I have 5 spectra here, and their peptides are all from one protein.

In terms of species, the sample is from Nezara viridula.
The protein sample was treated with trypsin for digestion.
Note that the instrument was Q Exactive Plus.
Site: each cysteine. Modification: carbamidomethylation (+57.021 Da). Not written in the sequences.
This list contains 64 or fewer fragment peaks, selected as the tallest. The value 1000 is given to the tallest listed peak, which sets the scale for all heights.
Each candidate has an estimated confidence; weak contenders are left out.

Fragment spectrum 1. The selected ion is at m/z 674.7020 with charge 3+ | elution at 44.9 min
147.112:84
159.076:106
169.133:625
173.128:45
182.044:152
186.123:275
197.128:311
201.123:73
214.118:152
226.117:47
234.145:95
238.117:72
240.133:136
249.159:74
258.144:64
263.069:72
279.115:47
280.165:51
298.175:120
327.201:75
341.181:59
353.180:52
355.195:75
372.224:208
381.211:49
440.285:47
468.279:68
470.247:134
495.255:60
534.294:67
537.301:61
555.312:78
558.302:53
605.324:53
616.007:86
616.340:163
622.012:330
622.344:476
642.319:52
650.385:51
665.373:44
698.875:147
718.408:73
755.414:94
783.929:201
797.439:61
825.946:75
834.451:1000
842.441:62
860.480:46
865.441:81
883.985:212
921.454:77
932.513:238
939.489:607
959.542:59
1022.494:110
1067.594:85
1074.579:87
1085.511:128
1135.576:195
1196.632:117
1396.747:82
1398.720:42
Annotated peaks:
ion	m/z
y(1) +K	147.11
y(2) +S	234.15
y(3) +F	381.21
y(4) +N	495.26
y(5) +F	642.32
y(6) +L	755.41
y(7) +S	842.44
y(8) +P	939.49
y(8)^2+	470.25
y(9) +K	1067.59
y(9)^2+	534.29
y(10) +E	1196.63
y(12) +SI	1396.75
y(12)^2+	698.88
y(14)^2+ +GL	783.93
y(15)^2+ +T	834.45
y(16)^2+ +V	883.99
y(17)^2+ +P	932.51
y(17)^3+	622.01
b(2) +AS	159.08
b(4) +PV	355.20
y(15)-NH3^2+	825.95
b(3)-H2O	238.12
a(4)	327.20
int. PV-CO	169.13
int. VT-CO	173.13
int. PV	197.13
int. VT	201.12
int. EK-H2O	240.13
int. EK	258.14
int. PVT-H2O	280.17
int. PVT	298.18
int. IEKP	468.28
int. PVTGLS	555.31
y(17)^3+ M+1	622.34
Best candidate: ASPVTGLSIEKPSLFNFSK
Estimated confidence: 99%

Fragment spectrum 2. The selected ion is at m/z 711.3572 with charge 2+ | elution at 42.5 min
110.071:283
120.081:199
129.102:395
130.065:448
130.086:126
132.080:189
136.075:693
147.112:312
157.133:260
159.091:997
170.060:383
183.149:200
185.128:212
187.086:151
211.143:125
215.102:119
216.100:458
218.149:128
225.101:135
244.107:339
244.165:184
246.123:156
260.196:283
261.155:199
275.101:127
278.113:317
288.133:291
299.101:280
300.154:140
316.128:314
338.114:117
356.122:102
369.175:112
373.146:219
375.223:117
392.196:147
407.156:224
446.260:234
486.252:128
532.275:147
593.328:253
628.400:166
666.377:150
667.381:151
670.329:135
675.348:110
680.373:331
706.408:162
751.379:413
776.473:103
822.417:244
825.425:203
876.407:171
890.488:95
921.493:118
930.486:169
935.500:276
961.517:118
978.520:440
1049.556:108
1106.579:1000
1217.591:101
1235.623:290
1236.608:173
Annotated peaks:
ion	m/z
y(1) +K	147.11
y(2) +I	260.20
y(3) +D	375.22
y(4) +A	446.26
y(5) +F	593.33
y(6) +L	706.41
y(8) +SQ	921.49
y(9) +G	978.52
y(10) +A	1049.56
y(11) +G	1106.58
y(12) +E	1235.62
b(2) +WE	316.13
b(3) +G	373.15
y(1)-H2O	129.10
y(1)-NH3	130.09
a(2)	288.13
int. ADI	300.15
immonium F	120.08
immonium W	159.09
Best candidate: WEGAGSQLFADIK
Estimated confidence: 99%

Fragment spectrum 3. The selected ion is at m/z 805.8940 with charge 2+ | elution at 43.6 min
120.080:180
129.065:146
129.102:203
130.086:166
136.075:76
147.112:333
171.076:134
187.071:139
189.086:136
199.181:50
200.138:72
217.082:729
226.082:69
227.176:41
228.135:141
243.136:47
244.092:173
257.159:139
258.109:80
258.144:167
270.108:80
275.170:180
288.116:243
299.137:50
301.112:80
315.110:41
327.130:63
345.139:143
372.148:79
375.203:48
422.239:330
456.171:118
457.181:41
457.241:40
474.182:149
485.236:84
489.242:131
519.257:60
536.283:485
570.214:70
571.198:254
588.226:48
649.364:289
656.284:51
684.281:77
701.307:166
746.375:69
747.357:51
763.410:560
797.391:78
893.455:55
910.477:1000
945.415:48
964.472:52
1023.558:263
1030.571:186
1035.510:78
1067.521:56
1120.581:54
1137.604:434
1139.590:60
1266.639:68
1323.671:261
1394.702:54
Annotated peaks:
ion	m/z
y(1) +K	147.11
y(2) +Q	275.17
y(3) +F	422.24
y(4) +N	536.28
y(5) +L	649.36
y(6) +N	763.41
y(7) +F	910.48
y(8) +L	1023.56
y(9) +N	1137.60
y(10) +E	1266.64
y(11) +G	1323.67
y(12) +A	1394.70
b(2) +TD	217.08
b(3) +A	288.12
b(4) +G	345.14
b(5) +E	474.18
b(6) +N	588.23
b(7) +L	701.31
y(1)-H2O	129.10
y(1)-NH3	130.09
y(2)-H2O	257.16
y(2)-NH3	258.14
y(4)-NH3	519.26
y(6)-NH3	746.38
y(7)-NH3	893.46
y(9)-NH3	1120.58
b(3)-H2O	270.11
b(4)-H2O	327.13
b(5)-H2O	456.17
b(6)-H2O	570.21
b(6)-NH3	571.20
b(7)-NH3	684.28
a(2)	189.09
int. AG	129.07
int. DA	187.07
int. NL-CO	200.14
int. EN-H2O	226.08
int. NL	228.14
int. EN	244.09
int. AGE	258.11
int. GEN	301.11
int. AGEN	372.15
int. NLF	375.20
int. NLFN	489.24
immonium F	120.08
Best candidate: TDAGENLFNLNFQK
Estimated confidence: 99%

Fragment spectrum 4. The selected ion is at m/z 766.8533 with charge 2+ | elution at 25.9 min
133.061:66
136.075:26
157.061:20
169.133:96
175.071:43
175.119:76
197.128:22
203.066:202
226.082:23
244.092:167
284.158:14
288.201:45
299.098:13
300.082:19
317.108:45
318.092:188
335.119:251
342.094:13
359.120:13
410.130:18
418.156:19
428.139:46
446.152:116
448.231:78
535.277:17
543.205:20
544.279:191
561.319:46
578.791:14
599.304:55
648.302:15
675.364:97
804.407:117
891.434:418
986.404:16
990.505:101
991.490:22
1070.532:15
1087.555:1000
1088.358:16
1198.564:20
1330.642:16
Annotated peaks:
ion	m/z
y(1) +R	175.12
y(2) +I	288.20
y(3) +C	448.23
y(4) +L	561.32
y(5) +N	675.36
y(6) +E	804.41
y(7) +S	891.43
y(8) +V	990.51
y(9) +P	1087.56
y(9)^2+	544.28
y(11) +DQ	1330.64
b(2) +SD	203.07
b(3) +D	318.09
b(4) +Q	446.15
b(5) +P	543.21
y(9)-NH3	1070.53
y(9)-H2O^2+	535.28
y(10)-H2O^2+	599.30
b(3)-H2O	300.08
b(4)-H2O	428.14
a(2)	175.07
a(4)	418.16
int. PV-CO	169.13
int. PV	197.13
int. DQ	244.09
int. PVS	284.16
int. DDQ	359.12
Best candidate: SDDQPVSENLCIR
Estimated confidence: 99%

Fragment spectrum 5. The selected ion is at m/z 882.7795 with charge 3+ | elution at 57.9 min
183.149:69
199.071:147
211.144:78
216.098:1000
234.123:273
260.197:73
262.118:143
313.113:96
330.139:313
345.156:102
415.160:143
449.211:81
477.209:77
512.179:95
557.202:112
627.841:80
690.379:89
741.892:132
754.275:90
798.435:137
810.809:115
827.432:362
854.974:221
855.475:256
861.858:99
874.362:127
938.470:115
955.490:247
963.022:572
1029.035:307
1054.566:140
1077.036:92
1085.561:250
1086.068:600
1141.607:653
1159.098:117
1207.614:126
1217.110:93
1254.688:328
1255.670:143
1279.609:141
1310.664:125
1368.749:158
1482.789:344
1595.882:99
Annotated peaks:
ion	m/z
y(2) +LK	260.20
y(6)	690.38
y(7) +H	827.43
y(8) +Q	955.49
y(9) +V	1054.57
y(10) +S	1141.61
y(11) +L	1254.69
y(11)^2+	627.84
y(13) +DL	1482.79
y(13)^2+	741.89
y(14) +I	1595.88
y(14)^2+	798.44
y(15)^2+ +L	854.97
y(17)^2+ +SE	963.02
y(19)^2+ +NM	1085.56
y(20)^2+ +F	1159.10
b(2) +TN	216.10
b(3) +N	330.14
b(4) +F	477.21
y(8)-NH3	938.47
y(19)-NH3^2+	1077.04
y(21)-NH3^2+	1207.61
b(2)-NH3	199.07
b(3)-NH3	313.11
a(4)	449.21
int. NF-CO	234.12
int. NF	262.12
y(15)^2+ M+1	855.48
y(19)^2+ M+1	1086.07
Best candidate: TNNFNMSELIDLLSVQHSTNQLK
Estimated confidence: 99%

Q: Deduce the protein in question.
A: RanBP2-type domain-containing protein (NEZAVI_LOCUS11291, A0A9P0HI04).